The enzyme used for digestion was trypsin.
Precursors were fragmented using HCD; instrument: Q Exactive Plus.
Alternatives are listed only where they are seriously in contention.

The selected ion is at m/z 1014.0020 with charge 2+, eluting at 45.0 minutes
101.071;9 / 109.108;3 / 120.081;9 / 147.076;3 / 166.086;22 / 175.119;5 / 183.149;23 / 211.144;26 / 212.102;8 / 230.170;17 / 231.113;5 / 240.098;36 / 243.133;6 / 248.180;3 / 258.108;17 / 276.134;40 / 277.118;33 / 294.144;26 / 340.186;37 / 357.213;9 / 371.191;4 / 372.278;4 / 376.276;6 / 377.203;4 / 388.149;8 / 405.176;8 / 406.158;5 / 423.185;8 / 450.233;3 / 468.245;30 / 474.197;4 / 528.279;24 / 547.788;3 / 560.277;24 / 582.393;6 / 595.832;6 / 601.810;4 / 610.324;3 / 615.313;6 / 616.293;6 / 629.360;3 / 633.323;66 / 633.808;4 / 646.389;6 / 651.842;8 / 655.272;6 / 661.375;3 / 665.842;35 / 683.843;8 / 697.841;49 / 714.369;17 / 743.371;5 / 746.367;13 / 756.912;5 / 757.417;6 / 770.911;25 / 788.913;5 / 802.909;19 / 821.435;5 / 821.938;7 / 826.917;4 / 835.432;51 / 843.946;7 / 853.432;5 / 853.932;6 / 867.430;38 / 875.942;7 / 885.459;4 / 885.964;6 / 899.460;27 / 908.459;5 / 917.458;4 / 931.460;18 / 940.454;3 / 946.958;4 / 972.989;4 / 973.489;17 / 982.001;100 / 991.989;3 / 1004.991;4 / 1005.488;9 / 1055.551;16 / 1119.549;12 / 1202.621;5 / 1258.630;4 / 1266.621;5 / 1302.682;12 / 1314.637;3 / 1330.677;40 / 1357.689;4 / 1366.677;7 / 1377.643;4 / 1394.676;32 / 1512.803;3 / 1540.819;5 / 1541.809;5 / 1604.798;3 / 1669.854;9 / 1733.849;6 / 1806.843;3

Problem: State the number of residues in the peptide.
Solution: The peptide has 14 residues.

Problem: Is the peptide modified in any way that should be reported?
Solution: Yes. To report: a TMT 6/10/11-plex tag on the N-terminus, oxidation on M1 and carbamidomethylation on C6.

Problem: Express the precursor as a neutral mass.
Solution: From (m/z − 1.00728) × 2 we get 2025.989 Da.

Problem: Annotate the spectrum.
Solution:
ion	m/z
y1	166.086
y2	294.144
y3	423.185
y5	633.323
y7	908.459
b1	377.203
b3	646.389
b7	1119.549
b7^2	560.277
b8	1266.621
b8^2	633.808
b9	1394.676
b9^2	697.841
b10^2	746.367
b11	1604.798
b11^2	802.909
b12	1733.849
b12^2	867.430
b13^2	931.460
y2-H2O	276.134
y2-NH3	277.118
y3-H2O	405.176
y3-NH3	406.158
y5-H2O	615.313
y5-NH3	616.293
y6-H2O	743.371
b3-CH4SO	582.393
b3-NH3	629.360
b7-CH4SO	1055.551
b8-CH4SO	1202.621
b9-CH4SO	1330.677
b9-NH3	1377.643
b11-CH4SO	1540.819
b12-CH4SO	1669.854
a9	1366.677
prec-CH4SO^2	982.001
prec-H2O^2	1004.991
prec-NH3^2	1005.488
PLE internal	340.186
LEQ internal	371.191
QPLE internal	468.245
Q immonium	101.071
F immonium	120.081
tag ion	230.170
b11-CH4SO M+1	1541.809

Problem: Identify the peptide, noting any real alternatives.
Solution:
#1 (+229.16)-M(+15.99)LRPTC(+57.02)DFQPLEQF - very strong

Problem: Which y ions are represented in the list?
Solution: y1, y2, y3, y5 and y7.

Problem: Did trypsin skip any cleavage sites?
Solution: Missed cleavages: none.